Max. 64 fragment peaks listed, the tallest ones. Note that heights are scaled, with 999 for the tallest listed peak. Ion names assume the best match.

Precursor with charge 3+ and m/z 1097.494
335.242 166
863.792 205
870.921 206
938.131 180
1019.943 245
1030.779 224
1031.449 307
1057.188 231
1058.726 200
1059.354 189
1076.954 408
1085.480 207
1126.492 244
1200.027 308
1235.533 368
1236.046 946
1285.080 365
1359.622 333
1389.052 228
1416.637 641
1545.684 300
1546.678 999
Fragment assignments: y18-NH3²⁺ 1019.94, y19²⁺ 1076.95, y20²⁺ 1126.49, y21²⁺ 1200.03, y22²⁺ 1235.53, y23²⁺ 1285.08, y27²⁺ 1545.68
Possible peptides:
#1 TVMENFVAFVD[Dehydrated]KC[Carbamidomethyl]C[Carbamidomethyl]AADDKEAC[Carbamidomethyl]FAVEGPK: 5%
#2 TVMENFVAFVDKC[Carbamidomethyl]C[Carbamidomethyl]AAD[Dehydrated]DKEAC[Carbamidomethyl]FAVEGPK: 5%
#3 TVMENFVAFVDKC[Carbamidomethyl]C[Carbamidomethyl]AADD[Dehydrated]KEAC[Carbamidomethyl]FAVEGPK: 5%
#4 TVMENFVAFVDKC[Carbamidomethyl]C[Carbamidomethyl]AADDKE[Dehydrated]AC[Carbamidomethyl]FAVEGPK: 5%
Measured neutral mass: 3289.460 Da

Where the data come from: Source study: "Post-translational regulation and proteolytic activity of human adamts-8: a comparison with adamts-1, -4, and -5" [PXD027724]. Derived from Homo sapiens. Sample details: material: recombinant osteopontin in vitro digest; treatment: ADAMTS8 digestion. Digestion protease: trypsin. Precursors were fragmented using CID; instrument: Orbitrap Fusion Lumos.